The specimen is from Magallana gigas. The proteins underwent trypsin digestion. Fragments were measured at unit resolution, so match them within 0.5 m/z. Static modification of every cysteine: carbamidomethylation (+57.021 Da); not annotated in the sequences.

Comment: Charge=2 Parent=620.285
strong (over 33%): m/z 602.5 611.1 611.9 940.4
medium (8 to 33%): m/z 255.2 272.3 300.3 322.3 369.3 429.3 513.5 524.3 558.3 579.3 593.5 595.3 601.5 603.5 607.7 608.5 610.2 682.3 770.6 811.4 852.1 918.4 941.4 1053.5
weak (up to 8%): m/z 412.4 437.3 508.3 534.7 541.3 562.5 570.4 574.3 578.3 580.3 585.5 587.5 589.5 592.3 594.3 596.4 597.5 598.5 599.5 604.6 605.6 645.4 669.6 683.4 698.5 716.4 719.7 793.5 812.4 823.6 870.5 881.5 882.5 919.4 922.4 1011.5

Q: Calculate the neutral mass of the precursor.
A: 1238.555 Da, the result of (m/z minus 1.00728) times 2.

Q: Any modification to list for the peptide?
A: The answer is no.

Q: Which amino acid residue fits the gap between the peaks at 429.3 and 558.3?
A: The gap is 129.0, which matches glutamate (E), residue mass 129.0.

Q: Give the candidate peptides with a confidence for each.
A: WLEESASDFR, probability 0.99

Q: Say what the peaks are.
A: 940.4: y8, 611.1: precursor-H2O 2+, 811.4: y7, 524.3: y4, 272.3: a2, 682.3: y6, 941.4: y8 isotope, 322.3: y2, 595.3: y5, 300.3: b2, 918.4: b8, 558.3: b4, 429.3: b3, 1053.5: y9, 437.3: y3, 812.4: y7 isotope, 716.4: b6, 919.4: b8 isotope, 596.4: y5 isotope, 578.3: y5-NH3, 683.4: y6 isotope, 922.4: y8-H2O, 645.4: b5

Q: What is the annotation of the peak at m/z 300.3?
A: The peak at m/z 300.3 is assigned to b2, which represents the first 2 residues (WL), charge 1+.

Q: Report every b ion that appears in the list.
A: b2, b3, b4, b5, b6 and b8.